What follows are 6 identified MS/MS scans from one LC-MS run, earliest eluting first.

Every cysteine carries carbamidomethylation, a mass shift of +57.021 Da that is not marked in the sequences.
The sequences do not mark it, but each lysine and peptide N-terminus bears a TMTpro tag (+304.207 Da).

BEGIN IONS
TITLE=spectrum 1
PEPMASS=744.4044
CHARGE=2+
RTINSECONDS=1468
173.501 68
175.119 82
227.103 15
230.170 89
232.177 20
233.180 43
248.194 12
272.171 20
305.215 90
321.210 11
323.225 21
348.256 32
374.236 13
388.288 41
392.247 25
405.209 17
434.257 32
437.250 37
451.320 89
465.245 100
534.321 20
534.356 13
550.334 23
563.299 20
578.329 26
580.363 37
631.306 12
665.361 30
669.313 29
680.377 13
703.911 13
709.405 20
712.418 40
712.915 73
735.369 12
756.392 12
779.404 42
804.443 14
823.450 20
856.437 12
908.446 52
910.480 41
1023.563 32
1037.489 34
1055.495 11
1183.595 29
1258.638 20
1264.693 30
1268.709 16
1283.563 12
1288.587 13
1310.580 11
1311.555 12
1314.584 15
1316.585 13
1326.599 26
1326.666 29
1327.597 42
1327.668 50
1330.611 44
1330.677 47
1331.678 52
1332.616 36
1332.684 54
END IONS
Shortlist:
1. CLSNEEK - 99%
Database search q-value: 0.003
Species: Rattus norvegicus
Assignments: tag ion = 305.215, a1 = 437.250, y1 = 451.320, b1 = 465.245, a2 = 550.334, b2 = 578.329, y2 = 580.363, b3 = 665.361, y3 = 709.405, b4 = 779.404, y4 = 823.450, b5 = 908.446, y5 = 910.480, y6 = 1023.563, b6 = 1037.489

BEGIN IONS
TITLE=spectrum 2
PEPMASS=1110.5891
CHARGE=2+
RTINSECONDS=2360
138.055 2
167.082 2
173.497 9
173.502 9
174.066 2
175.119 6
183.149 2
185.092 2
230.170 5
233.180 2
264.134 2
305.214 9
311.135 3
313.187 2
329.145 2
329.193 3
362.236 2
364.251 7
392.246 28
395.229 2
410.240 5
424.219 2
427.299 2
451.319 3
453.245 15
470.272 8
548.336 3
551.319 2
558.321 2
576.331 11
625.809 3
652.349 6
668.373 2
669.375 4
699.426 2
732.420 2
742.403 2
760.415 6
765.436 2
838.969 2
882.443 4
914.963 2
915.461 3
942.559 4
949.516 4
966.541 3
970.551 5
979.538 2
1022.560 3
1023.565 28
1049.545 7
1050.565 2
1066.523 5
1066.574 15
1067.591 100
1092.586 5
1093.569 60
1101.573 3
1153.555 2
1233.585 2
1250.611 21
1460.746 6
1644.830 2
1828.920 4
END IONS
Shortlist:
1. SPSPSPLPSPSPGSGPSAGPR - 90%
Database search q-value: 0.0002
Assignments: PS-H2O internal = 167.082, y1 = 175.119, PS internal = 185.092, tag ion = 305.214, SPGS internal = 329.145, y3 = 329.193, a1 = 364.251, b1 = 392.246, PSPL internal = 395.229, a3 = 548.336, b3-H2O = 558.321, b3 = 576.331, y14++ = 625.809, a5 = 732.420, b5-H2O = 742.403, b5 = 760.415, y10 = 882.443, y20++ = 914.963, y20++ isotope = 915.461, a7 = 942.559, b7 = 970.551, y12 = 1066.523, precursor-H2O++ = 1101.573, y13 = 1153.555, y14-NH3 = 1233.585, y14 = 1250.611, y16 = 1460.746, y18 = 1644.830, y20 = 1828.920

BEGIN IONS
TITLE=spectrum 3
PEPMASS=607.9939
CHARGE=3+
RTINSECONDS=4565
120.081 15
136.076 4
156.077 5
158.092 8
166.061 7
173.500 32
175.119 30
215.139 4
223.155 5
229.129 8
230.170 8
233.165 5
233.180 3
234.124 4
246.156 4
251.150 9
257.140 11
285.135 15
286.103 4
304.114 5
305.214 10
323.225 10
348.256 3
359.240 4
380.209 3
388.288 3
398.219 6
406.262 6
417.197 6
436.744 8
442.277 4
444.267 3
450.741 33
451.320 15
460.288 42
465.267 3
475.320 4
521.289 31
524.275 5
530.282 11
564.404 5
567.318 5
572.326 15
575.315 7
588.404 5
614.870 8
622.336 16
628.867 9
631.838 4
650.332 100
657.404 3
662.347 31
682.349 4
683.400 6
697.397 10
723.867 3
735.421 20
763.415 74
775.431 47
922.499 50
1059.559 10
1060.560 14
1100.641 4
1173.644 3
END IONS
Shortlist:
1. TDEIHFLSDTLAR - 99%
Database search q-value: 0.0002
Assignments: Imm-F = 120.081, y1-NH3 = 158.092, y1 = 175.119, TL internal = 215.139, IH-CO internal = 223.155, y2-NH3 = 229.129, y2 = 246.156, IH internal = 251.150, HF-CO internal = 257.140, HF internal = 285.135, SDT-H2O internal = 286.103, SDT internal = 304.114, tag ion = 305.214, y3 = 359.240, IHF internal = 398.219, b1 = 406.262, LSDT internal = 417.197, y4-H2O = 442.277, b5++ = 450.741, y4 = 460.288, b2 = 521.289, b6++ = 524.275, y9++ = 530.282, y5 = 575.315, a3 = 622.336, b3 = 650.332, y6 = 662.347, a4 = 735.421, b4 = 763.415, y7 = 775.431, y8 = 922.499, y9 = 1059.559

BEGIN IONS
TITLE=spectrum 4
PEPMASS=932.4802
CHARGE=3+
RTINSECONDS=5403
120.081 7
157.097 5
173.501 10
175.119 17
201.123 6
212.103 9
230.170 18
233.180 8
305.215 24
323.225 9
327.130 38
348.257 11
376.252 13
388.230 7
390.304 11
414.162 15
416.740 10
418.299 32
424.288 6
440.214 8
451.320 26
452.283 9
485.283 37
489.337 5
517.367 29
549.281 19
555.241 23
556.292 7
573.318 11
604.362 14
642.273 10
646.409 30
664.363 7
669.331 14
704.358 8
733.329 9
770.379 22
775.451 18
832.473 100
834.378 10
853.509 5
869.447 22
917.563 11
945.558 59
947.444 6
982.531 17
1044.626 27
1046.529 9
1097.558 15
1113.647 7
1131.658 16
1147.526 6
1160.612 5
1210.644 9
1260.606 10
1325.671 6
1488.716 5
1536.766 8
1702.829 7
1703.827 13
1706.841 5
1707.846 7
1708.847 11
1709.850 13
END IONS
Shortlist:
1. LVEEGIVSPNDLDLVM(+15.99)SDGLGM(+15.99)R - 90%
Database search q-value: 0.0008
Species: Rattus norvegicus
Assignments: y1 = 175.119, tag ion = 305.215, PND internal = 327.130, a1 = 390.304, SPND internal = 414.162, b1 = 418.299, PNDL internal = 440.214, y5-CH4SO = 485.283, b2 = 517.367, y5 = 549.281, PNDLD internal = 555.241, b3 = 646.409, y7-H2O = 733.329, b4 = 775.451, b5 = 832.473, y8-CH4SO = 834.378, a6 = 917.563, b6 = 945.558, b7 = 1044.626, y10-CH4SO = 1046.529, b8-H2O = 1113.647, b8 = 1131.658

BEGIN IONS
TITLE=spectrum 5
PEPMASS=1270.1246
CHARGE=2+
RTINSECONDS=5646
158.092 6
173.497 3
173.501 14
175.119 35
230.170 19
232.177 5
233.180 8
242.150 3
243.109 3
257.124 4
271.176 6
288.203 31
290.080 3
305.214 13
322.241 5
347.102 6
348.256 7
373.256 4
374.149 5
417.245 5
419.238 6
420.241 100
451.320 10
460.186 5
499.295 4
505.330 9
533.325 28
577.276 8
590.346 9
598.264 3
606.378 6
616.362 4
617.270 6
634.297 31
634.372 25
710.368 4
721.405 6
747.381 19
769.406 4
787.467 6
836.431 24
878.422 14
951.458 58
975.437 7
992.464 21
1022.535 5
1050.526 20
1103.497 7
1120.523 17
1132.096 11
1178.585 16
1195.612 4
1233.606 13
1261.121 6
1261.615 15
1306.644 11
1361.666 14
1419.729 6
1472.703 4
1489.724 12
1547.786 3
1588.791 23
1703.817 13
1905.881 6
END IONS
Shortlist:
1. DLTSDDVQQLQNMLGCELR - 99%
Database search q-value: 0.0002
Species: Rattus norvegicus
Assignments: y1-NH3 = 158.092, y1 = 175.119, QL internal = 242.150, QN internal = 243.109, QQ internal = 257.124, y2-NH3 = 271.176, y2 = 288.203, CE internal = 290.080, tag ion = 305.214, GCE internal = 347.102, QNM internal = 374.149, y3 = 417.245, b1 = 420.241, LGCE internal = 460.186, a2 = 505.330, b2 = 533.325, y4 = 577.276, a3 = 606.378, b3-H2O = 616.362, y5-NH3 = 617.270, y5 = 634.297, b3 = 634.372, b4 = 721.405, y6 = 747.381, b5 = 836.431, y7 = 878.422, b6 = 951.458, y8-NH3 = 975.437, y8 = 992.464, a7 = 1022.535, b7 = 1050.526, y9-NH3 = 1103.497, y9 = 1120.523, b8 = 1178.585, y10 = 1233.606, precursor-H2O++ = 1261.121, precursor-NH3++ = 1261.615, b9 = 1306.644, y11 = 1361.666, b10 = 1419.729, y12-NH3 = 1472.703, y12 = 1489.724, b11 = 1547.786, y13 = 1588.791, y14 = 1703.817, y16 = 1905.881

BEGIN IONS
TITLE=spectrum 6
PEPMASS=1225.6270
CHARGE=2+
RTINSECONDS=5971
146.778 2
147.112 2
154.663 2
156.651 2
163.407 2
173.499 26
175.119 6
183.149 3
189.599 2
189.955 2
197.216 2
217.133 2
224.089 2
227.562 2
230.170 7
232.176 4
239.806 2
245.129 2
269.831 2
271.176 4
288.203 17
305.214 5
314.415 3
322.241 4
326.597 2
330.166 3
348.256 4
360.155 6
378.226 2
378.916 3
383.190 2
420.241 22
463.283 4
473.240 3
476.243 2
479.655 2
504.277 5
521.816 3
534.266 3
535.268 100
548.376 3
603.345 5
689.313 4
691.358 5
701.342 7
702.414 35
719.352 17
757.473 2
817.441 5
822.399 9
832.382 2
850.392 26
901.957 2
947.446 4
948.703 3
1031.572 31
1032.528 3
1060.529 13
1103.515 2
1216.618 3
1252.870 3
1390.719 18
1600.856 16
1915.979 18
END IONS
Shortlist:
1. DDPSMPLPFDLTDVVSEIR - 99%
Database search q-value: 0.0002
Species: Rattus norvegicus
Assignments: y1 = 175.119, PF-CO internal = 217.133, PF internal = 245.129, y2-NH3 = 271.176, y2 = 288.203, tag ion = 305.214, DLT internal = 330.166, PFD internal = 360.155, b1 = 420.241, LPFD internal = 473.240, y4 = 504.277, b2 = 535.268, y5 = 603.345, PFDLTD internal = 689.313, a4 = 691.358, b4-H2O = 701.342, y6 = 702.414, b4 = 719.352, y7 = 817.441, a5 = 822.399, b5-H2O = 832.382, b5 = 850.392, b6 = 947.446, y9 = 1031.572, a7 = 1032.528, b7 = 1060.529, precursor-H2O++ = 1216.618, y12 = 1390.719, y14 = 1600.856, y17 = 1915.979

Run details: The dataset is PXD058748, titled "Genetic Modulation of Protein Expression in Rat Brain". Species of origin: Rattus norvegicus. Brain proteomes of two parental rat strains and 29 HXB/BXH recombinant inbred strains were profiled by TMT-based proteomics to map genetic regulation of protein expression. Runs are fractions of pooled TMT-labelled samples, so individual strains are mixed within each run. The sample: material: whole brain. Digestion protease: trypsin. Mass spectrometer Orbitrap Fusion, fragmentation HCD.